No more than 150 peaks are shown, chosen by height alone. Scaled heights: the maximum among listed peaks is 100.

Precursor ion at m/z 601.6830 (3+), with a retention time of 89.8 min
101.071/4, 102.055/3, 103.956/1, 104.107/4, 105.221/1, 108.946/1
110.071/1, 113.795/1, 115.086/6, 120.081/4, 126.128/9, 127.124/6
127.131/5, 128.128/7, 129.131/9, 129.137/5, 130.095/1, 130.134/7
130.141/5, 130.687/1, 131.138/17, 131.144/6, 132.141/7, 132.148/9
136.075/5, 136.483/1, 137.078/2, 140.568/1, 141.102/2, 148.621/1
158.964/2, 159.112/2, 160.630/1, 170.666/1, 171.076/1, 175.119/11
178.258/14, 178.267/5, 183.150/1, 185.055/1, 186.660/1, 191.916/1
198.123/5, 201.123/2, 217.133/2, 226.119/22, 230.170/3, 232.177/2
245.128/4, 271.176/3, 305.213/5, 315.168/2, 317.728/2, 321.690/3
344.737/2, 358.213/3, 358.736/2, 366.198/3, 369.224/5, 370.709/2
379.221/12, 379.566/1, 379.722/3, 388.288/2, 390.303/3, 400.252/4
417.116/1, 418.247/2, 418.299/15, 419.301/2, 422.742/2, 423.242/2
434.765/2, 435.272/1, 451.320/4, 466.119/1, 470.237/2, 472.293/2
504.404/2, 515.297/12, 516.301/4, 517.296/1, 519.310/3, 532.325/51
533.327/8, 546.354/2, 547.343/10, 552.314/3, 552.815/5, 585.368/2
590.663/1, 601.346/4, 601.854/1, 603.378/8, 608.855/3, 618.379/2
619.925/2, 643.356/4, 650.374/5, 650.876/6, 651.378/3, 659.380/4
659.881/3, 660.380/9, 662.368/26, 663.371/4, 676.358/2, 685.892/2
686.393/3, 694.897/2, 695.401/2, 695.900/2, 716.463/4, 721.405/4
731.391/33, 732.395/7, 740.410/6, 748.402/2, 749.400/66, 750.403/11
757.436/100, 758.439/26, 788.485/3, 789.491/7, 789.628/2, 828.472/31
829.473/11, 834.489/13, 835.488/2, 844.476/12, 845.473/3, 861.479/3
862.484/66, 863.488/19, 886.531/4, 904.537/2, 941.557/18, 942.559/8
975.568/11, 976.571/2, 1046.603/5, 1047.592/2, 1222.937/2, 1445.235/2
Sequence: [TMTpro]-LEDSLLAPQPFLR
Conf.: 99%
Share of listed intensity explained: 79% | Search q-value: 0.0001 | From protein: Leucine-rich HEV glycoprotein (Lrg1, Q91XL1) | Observed mass: 1802.027 Da | Order not shown by the fragments: F11-L12
Marked peaks:
y1	175.119
y3	435.272
y4	532.325
y5	660.380
y6	757.436
y6²⁺	379.221
y7	828.472
y8	941.557
b1	418.299
b2	547.343
b3	662.368
b4	749.400
b5	862.484
b6	975.568
b7	1046.603
y2-NH3	271.176
y3-NH3	418.247
y4-NH3	515.297
y5-NH3	643.356
y6-NH3	740.410
y6-NH3²⁺	370.709
y9-NH3²⁺	519.310
b4-H2O	731.391
b5-H2O	844.476
a1	390.303
a4	721.405
a5	834.489
internal PQ-CO	198.123
internal SL	201.123
internal PF-CO	217.133
internal PQ	226.119
internal PF	245.128
internal PFL	358.213
internal PQPF	470.237
imm. Q	101.071
imm. E	102.055
imm. F	120.081
whole tag	305.213
tag reporter	126.128
tag reporter	127.124
tag reporter	127.131
tag reporter	128.128
tag reporter	129.131
tag reporter	129.137
tag reporter	130.134
tag reporter	130.141
tag reporter	131.138
tag reporter	131.144
tag reporter	132.141
tag reporter	132.148
y6²⁺+i	379.722
b1+i	419.301
y4-NH3+i	516.301
y4+i	533.327
b3+i	663.371
b4-H2O+i	732.395
b4+i	750.403
y6+i	758.439
y7+i	829.473
a5+i	835.488
b5-H2O+i	845.473
b5+i	863.488
y8+i	942.559
b6+i	976.571

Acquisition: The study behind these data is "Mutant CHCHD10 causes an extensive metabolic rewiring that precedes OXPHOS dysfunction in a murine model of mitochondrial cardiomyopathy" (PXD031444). The material is from Mus musculus. The digest was prepared with trypsin. Instrument: Orbitrap Fusion Lumos, HCD.